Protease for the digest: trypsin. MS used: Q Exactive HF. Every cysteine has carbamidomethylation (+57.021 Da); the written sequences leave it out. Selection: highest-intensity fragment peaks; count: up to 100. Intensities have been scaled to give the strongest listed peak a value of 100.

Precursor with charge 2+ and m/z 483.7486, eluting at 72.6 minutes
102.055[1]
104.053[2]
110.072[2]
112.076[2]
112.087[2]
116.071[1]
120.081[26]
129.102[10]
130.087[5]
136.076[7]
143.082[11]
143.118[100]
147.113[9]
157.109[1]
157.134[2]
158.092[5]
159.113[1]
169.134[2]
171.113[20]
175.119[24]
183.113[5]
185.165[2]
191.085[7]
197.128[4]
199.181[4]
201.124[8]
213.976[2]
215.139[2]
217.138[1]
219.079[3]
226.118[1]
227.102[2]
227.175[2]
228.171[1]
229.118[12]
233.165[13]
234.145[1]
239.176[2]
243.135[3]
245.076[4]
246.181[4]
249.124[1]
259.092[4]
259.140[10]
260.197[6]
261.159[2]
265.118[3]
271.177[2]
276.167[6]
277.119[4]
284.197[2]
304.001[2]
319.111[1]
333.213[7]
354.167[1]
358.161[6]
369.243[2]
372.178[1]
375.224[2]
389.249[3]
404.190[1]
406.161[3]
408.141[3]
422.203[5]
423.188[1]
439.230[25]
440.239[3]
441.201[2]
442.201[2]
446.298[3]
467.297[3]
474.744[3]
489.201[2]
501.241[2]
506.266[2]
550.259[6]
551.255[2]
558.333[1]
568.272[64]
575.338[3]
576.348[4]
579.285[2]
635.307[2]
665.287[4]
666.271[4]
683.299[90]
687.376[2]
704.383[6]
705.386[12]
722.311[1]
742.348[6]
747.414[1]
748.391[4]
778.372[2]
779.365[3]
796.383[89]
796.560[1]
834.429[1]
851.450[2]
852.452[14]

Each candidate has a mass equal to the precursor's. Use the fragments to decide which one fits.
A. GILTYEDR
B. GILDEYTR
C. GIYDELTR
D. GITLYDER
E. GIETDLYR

Best fit: B
Matched b and y ions per candidate: 5 for A, 8 for B, 5 for C, 3 for D and 3 for E.

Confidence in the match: 0.99
Fragment matches:
ion	m/z
E immonium	102.055
R-NH3 immonium	112.087
Y immonium	136.076
a2+	143.118
y1-H2O+	157.109
y1-NH3+	158.092
b2+	171.113
y1+	175.119
internal-IL-CO	199.181
internal-LD-CO	201.124
internal-IL	227.175
internal-LD	229.118
internal-DE	245.076
y2-NH3+	259.140
internal-YT	265.118
y2+	276.167
b3+	284.197
internal-LDE	358.161
internal-DEY	408.141
y3-NH3+	422.203
y3+	439.230
parent-H2O++	474.744
y4-H2O+	550.259
y4+	568.272
y5-H2O+	665.287
y5-NH3+	666.271
y5+	683.299
y6-H2O+	778.372
y6+	796.383
Looks chimeric with: IFEEISVK (2+, m/z 482.77): y1+ 147.113, y2+ 246.181, b2+ 261.159, y3+ 333.213, y4+ 446.298, y5+ 575.338, y6+ 704.383, y7+ 851.450